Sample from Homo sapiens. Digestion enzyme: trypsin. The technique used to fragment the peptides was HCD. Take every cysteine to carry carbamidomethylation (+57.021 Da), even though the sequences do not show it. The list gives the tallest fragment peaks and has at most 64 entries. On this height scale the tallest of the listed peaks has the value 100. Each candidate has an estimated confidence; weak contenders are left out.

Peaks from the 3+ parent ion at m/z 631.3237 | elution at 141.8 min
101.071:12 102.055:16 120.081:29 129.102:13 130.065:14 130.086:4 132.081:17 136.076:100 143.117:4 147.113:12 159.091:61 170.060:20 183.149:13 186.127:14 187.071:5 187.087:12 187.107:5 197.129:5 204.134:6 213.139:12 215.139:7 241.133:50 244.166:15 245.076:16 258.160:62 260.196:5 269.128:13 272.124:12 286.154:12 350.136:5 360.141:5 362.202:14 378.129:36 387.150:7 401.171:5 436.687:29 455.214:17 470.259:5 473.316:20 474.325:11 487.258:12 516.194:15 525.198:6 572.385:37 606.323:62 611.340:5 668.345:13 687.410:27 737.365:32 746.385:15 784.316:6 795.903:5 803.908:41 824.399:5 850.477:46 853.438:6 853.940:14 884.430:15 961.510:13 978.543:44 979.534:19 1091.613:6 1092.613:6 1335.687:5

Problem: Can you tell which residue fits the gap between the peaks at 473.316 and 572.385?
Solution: gap=99.069; residue=valine (V); residue mass=99.068

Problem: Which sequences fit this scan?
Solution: WVDGVDEIQYDVGRIK
Match probability: 99%

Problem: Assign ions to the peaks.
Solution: Imm-Q (101.07), Imm-E (102.06), y1-H2O (129.10), y1-NH3 (130.09), Imm-Y (136.08), y1 (147.11), Imm-W (159.09), internal DE (245.08), a2 (258.16), y2 (260.20), internal VDG (272.12), b2 (286.15), internal DGVD (387.15), y4 (473.32), y5 (572.39), y11(2+) (668.35), y6 (687.41), y13(2+) (746.39), y14(2+) (803.91), y7 (850.48), y15(2+) (853.44), y8-NH3 (961.51), y8 (978.54), y9 (1091.61), y9 13C (1092.61), y11 (1335.69)

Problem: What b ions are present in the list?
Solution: b2.

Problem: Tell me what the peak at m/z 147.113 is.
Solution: The ion at m/z 147.113 is y1, corresponding to the last residue (K), charge 1+.

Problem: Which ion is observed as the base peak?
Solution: The ion at m/z 136.076 is Imm-Y, corresponding to the immonium ion of tyrosine.

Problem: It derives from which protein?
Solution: Syntaxin-16 (STX16, O14662), residues 78 to 93.